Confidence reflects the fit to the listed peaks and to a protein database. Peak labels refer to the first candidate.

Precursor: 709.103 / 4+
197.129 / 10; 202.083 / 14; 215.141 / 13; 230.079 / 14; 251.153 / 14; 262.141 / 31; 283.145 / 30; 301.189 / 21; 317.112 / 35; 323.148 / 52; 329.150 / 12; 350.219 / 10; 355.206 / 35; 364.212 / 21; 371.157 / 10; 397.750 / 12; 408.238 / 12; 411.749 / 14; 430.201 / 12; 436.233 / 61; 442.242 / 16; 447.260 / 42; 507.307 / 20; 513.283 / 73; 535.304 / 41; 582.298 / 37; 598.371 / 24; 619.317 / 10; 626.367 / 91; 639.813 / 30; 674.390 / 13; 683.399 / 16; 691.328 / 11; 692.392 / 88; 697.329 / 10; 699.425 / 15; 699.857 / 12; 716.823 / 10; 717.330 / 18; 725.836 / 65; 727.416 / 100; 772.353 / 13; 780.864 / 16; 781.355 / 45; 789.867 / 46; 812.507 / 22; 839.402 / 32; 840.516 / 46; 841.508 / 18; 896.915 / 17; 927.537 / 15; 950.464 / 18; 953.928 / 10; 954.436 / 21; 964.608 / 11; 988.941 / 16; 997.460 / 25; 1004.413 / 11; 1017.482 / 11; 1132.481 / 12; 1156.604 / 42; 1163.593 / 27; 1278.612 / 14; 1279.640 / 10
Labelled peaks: 727.416 b7; 626.367 b6; 513.283 b5; 725.836 y14^2; 789.867 y15^2; 781.355 y15-NH3^2; 1156.604 b11; 447.260 y4; 582.298 y11^2; 355.206 b7-H2O^2; 317.112 internal SND; 839.402 y16^2; 262.141 y2; 639.813 y12^2; 1163.593 y11; 997.460 y19^2; 598.371 a6; 364.212 b7^2; 950.464 y9; 717.330 y14-NH3^2; 896.915 y17^2; 988.941 y19-NH3^2; 442.242 b4; 780.864 y15-H2O^2; 699.425 a7; 927.537 b9; 1278.612 y12; 230.079 internal ND; 202.083 internal SN; 411.749 b8-H2O^2; 215.141 internal LT; 329.150 internal NDV; 697.329 y13^2; 197.129 internal LT-H2O
Candidates, best first: {"RDGLALTLSNDVQGDDGRPAYGDGKDK": "confident"}
PTMs: none
Calculated monoisotopic mass: 2832.3638 Da
Matched intensity: 62%
Cleavages seen: 16 of 26
Precursor neutral mass: 2832.383 Da

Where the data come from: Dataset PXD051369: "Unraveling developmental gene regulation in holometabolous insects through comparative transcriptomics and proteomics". Sampled organism(s): Bombyx mori. Sample conditions: material: whole animal; time: egg, freshly laid (white); stage: egg. The protease used was trypsin. Fragmentation: HCD; instrument: Orbitrap Exploris 480.